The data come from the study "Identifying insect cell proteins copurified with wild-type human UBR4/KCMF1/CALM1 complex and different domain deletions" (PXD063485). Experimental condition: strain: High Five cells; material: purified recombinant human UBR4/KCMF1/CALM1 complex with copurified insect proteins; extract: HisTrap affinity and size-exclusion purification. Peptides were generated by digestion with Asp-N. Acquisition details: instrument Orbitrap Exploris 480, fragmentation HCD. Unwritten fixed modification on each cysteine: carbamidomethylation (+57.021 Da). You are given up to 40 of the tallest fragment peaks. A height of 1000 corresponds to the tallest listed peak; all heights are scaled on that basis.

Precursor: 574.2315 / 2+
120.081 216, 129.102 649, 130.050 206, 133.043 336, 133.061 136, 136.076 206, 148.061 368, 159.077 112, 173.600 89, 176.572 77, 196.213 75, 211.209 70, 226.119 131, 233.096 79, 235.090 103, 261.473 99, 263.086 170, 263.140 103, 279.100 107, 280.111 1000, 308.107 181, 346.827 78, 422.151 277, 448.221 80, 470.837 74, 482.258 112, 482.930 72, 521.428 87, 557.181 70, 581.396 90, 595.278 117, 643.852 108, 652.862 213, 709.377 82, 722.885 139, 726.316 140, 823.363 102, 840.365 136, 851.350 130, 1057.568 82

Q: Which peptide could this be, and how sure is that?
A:
1) CFNMKSTME | 99%

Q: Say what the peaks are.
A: 120.081 immonium F, 130.050 y1-H2O, 133.043 a1, 148.061 y1, 233.096 int(TM), 279.100 y2, 280.111 a2, 308.107 b2, 422.151 b3, 448.221 int(MKST), 595.278 y5, 726.316 y6, 840.365 y7, 851.350 b7-H2O

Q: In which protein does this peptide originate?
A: Heat shock 70 kDa protein cognate 4 (LOC113506423, A0A7E5WY23), residues 548 to 556 (shared; other genes: 2).

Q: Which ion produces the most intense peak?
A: The annotation at m/z 280.111 is a2, which stands for the first 2 residues (CF), charge 1+, minus CO.

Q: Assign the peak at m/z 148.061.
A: The peak at m/z 148.061 is y1: the last residue (E), charge 1+.